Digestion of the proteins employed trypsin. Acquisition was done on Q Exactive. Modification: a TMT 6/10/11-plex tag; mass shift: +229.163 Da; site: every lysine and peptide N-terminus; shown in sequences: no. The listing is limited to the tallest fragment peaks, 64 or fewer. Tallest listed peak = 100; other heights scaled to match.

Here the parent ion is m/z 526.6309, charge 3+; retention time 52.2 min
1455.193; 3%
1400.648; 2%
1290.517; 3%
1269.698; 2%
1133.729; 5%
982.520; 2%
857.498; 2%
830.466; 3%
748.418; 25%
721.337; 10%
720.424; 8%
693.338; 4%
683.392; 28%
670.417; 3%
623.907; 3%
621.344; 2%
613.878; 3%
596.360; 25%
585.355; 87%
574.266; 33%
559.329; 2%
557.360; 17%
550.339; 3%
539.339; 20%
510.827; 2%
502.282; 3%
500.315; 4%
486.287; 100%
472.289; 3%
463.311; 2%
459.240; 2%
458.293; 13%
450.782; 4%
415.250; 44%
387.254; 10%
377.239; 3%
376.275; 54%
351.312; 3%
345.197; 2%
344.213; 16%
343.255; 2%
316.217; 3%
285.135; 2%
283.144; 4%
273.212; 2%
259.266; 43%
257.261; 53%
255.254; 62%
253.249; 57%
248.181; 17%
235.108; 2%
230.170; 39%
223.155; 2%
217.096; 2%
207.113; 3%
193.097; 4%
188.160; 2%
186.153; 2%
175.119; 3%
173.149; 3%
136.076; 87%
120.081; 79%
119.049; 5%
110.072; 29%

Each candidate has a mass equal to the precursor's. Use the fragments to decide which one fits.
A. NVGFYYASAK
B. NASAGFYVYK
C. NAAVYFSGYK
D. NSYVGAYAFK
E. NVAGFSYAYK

Candidate C.

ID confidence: 99%
Peak labels: [(120.08, "F immonium"), (136.08, "Y immonium"), (207.11, "FS-CO internal"), (217.10, "FS-H2O internal"), (230.17, "tag ion"), (235.11, "FS internal"), (316.22, "a1"), (344.21, "b1"), (376.28, "y1"), (387.25, "a2"), (415.25, "b2"), (458.29, "a3"), (486.29, "b3"), (539.34, "y2"), (557.36, "a4"), (585.36, "b4"), (596.36, "y3"), (683.39, "y4"), (720.42, "a5"), (748.42, "b5"), (830.47, "y5"), (982.52, "b7")]